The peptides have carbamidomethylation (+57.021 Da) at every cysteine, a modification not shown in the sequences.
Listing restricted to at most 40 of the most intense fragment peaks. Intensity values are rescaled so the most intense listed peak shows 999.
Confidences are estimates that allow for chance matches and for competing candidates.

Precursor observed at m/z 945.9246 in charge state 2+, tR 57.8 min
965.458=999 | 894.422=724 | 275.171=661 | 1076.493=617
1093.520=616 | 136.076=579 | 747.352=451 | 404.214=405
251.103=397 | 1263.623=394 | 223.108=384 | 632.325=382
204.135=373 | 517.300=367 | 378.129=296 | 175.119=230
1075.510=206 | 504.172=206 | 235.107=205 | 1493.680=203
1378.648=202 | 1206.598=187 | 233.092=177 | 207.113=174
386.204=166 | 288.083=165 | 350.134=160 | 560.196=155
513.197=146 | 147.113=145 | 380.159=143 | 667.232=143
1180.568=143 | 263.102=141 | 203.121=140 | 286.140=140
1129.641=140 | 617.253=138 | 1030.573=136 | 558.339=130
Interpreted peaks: imm. Y 136.076 | y1 147.113 | y2 204.135 | int(SF-CO) 207.113 | a2 223.108 | b2-H2O 233.092 | int(SF) 235.107 | b2 251.103 | int(FD) 263.102 | y3 275.171 | int(DGL) 286.140 | int(DDG) 288.083 | int(SFD) 350.134 | int(FDD) 378.129 | b3-H2O 380.159 | y4-H2O 386.204 | y4 404.214 | b4 513.197 | y5 517.300 | y6 632.325 | b6-H2O 667.232 | y7 747.352 | y8 894.422 | y9 965.458 | y10-H2O 1075.510 | y10-NH3 1076.493 | y10 1093.520 | y11 1206.598 | y12 1263.623 | y13 1378.648 | y14 1493.680
Ranking:
- YSFDDGLQAFDDLEAGK (prob. 99%)
Modifications: none; Error: +1.4 ppm; Explained intensity: 88%; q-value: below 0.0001; Protein: Oxidoreductase putative phenylacetaldehyde reductase and alcohol dehydrogenase domains (FRAAL2487, Q0RMW0); Location: 331-347; Organism: Frankia alni; Neutral mass: 1889.835 Da; Stretches of unproven order: Y1-S2

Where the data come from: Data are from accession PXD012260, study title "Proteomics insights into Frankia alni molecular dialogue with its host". Origin (species): Frankia alni ACN14a. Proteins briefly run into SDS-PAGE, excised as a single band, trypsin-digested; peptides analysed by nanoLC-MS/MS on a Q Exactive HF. Experimental condition: strain: ACN14a. Proteins were subjected to digestion with trypsin.